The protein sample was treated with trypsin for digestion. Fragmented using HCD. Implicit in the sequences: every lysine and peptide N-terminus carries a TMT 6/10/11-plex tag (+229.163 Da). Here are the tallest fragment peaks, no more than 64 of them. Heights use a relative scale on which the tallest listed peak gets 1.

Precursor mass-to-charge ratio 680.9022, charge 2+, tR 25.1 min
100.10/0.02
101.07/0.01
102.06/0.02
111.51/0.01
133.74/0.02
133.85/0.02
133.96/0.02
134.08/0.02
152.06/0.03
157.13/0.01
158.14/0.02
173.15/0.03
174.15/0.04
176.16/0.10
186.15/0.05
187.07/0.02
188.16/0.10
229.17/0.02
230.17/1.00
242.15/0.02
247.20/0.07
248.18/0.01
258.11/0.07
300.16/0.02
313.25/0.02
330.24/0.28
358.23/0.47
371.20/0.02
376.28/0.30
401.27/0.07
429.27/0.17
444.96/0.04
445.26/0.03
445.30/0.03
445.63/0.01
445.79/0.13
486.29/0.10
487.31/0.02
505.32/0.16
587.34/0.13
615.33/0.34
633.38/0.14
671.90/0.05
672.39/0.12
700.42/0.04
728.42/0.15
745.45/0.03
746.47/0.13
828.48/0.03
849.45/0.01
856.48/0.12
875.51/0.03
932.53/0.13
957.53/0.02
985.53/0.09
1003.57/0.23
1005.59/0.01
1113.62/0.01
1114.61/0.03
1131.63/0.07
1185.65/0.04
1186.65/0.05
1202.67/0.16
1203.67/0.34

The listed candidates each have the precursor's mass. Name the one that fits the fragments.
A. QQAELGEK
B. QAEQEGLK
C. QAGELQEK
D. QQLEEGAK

C, sequence QAGELQEK.

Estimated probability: 0.99
Fragment assignments: [(376.28, "y1"), (505.32, "y2"), (633.38, "y3"), (746.47, "y4"), (875.51, "y5"), (932.53, "y6"), (1003.57, "y7"), (358.23, "b1"), (429.27, "b2"), (486.29, "b3"), (615.33, "b4"), (728.42, "b5"), (856.48, "b6"), (985.53, "b7"), (330.24, "a1"), (401.27, "a2"), (587.34, "a4"), (700.42, "a5"), (828.48, "a6"), (957.53, "a7"), (671.90, "parent-H2O^2"), (672.39, "parent-NH3^2"), (187.07, "internal-GE"), (242.15, "internal-LQ"), (258.11, "internal-QE"), (300.16, "internal-GEL"), (371.20, "internal-ELQ"), (101.07, "Imm-Q"), (102.06, "Imm-E"), (230.17, "whole tag")]